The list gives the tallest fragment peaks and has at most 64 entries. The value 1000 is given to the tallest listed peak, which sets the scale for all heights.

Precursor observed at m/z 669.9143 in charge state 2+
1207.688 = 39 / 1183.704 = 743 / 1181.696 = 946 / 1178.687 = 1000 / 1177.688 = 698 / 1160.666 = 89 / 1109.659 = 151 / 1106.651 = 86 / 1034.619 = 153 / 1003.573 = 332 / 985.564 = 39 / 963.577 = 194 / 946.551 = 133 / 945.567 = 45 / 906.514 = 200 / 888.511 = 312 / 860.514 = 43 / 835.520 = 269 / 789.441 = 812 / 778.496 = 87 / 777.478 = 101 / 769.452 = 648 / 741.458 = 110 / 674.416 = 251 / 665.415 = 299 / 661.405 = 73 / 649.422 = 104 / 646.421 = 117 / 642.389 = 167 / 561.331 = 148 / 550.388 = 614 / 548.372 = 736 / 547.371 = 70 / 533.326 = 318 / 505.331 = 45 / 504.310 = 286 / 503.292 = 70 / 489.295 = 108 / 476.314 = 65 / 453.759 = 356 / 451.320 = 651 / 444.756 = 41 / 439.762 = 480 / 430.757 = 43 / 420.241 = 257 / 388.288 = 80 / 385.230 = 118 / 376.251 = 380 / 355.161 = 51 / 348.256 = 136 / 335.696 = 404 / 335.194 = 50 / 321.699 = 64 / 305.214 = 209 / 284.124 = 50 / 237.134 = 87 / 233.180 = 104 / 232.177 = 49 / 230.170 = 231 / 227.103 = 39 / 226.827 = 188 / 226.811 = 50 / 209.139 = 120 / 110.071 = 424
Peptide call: [+304.2071]-AQGLDVK[+304.2071] [fairly confident]
Mods: a TMTpro tag on the N-terminus and a TMTpro tag on K7
Chemical formula: C47[13C]14H105N11[15N]4O17
Theoretical neutral mass: 1337.8164 Da
Order taken from the database: none
Peak assignments:
- 305.21: cleaved tag
- 348.26: a1
- 376.25: b1
- 451.32: y1
- 476.31: a2
- 504.31: b2
- 550.39: y2
- 561.33: b3
- 646.42: a4
- 661.41: parent-NH3++
- 665.42: y3
- 674.42: b4
- 778.50: y4
- 789.44: b5
- 835.52: y5
- 860.51: a6
- 888.51: b6
- 945.57: y6-H2O
- 946.55: y6-NH3
- 963.58: y6
Probable co-eluting peptide: [+304.2071]-DIHVHVPEGATPK[+304.2071], 3+, precursor 670.05. Ions: b2 533.33, y2 548.37, y3 649.42, b4 769.45, y5 777.48, b5 906.51, y7 1003.57

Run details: In terms of species, the sample is from Bdellovibrio bacteriovorus HD100. Conditions of this sample: strain: HD100 and K-12 MG1655; material: cell pellet; genotype: wild type; medium: Ca/HEPES buffer. The enzyme used for digestion was trypsin. The instrument used was Orbitrap Fusion Lumos.